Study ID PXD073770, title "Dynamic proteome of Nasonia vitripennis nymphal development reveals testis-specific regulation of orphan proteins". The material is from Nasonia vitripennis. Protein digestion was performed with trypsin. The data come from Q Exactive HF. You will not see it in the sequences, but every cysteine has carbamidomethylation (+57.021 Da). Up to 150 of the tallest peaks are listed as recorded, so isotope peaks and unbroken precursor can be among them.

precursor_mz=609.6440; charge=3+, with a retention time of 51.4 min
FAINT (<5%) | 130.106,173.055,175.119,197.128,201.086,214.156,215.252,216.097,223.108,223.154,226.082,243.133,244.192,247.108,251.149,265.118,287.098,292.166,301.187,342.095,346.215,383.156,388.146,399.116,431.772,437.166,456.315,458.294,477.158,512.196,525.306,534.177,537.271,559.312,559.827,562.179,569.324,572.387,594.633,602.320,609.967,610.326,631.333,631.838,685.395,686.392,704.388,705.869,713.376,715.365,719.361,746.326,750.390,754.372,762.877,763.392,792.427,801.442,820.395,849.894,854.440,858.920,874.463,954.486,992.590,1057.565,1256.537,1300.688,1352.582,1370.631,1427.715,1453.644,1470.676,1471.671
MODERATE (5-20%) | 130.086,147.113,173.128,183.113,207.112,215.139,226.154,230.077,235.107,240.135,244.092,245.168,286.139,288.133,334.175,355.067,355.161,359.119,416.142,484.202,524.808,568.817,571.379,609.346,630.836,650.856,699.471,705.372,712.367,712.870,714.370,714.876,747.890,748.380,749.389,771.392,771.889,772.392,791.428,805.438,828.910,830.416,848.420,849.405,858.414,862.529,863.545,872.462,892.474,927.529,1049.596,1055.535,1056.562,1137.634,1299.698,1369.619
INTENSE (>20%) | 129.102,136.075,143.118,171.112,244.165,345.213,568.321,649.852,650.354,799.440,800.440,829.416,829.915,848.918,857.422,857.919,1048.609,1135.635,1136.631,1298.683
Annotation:
147.113 y1
244.165 y2
345.213 y3
458.294 y4
571.379 y5
699.471 y6
862.529 y7
431.772 y7++
1048.609 y9
524.808 y9++
1135.635 y10
568.321 y10++
1298.683 y11
649.852 y11++
1427.715 y12
714.370 y12++
771.392 y13++
828.910 y14++
857.422 y15++
171.112 b2
286.139 b3
1256.537 b11
1369.619 b12
129.102 y1-H2O
130.086 y1-NH3
226.154 y2-H2O
559.312 y10-H2O++
705.372 y12-H2O++
762.877 y13-NH3++
820.395 y14-NH3++
848.420 y15-H2O++
848.918 y15-NH3++
383.156 b4-NH3
512.196 b5-NH3
1352.582 b12-NH3
143.118 a2
173.055 internal-GD
197.128 internal-IT-H2O
215.139 internal-IT
216.097 internal-NE-CO
226.082 internal-NE-H2O
230.077 internal-DN
244.092 internal-NE
287.098 internal-GDN
292.166 internal-YK
359.119 internal-DNE
416.142 internal-GDNE
437.166 internal-EYSG
456.315 internal-KLIT
136.075 immonium Y
130.106 y1-H2O isotope
245.168 y2 isotope
346.215 y3 isotope
525.306 y9++ isotope
572.387 y5 isotope
650.354 y11++ isotope
650.856 y11++ 2nd isotope
705.869 y12-H2O++ isotope
714.876 y12++ isotope
771.889 y13++ isotope
772.392 y13++ 2nd isotope
829.416 y14++ isotope
829.915 y14++ 2nd isotope
830.416 y14++ 3rd isotope
857.919 y15++ isotope
858.414 y15++ 2nd isotope
858.920 y15++ 3rd isotope
1136.631 y10 isotope
1137.634 y10 2nd isotope
1299.698 y11 isotope
1370.631 b12 isotope
Suggested sequence: LGDNEYSGEYKLITPK - confident
PTMs: none; Elemental formula: C82H127N19O28; Precursor error: +0.2 ppm; Share of listed intensity explained: 68%; Backbone bonds with an ion: 14 of 15; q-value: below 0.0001; Source protein: Apolipophorins (100120378, A0A7M7G5E8); Protein positions: 1907-1922; Neutral mass: 1825.910 Da; Stretches of unproven order: G8-E9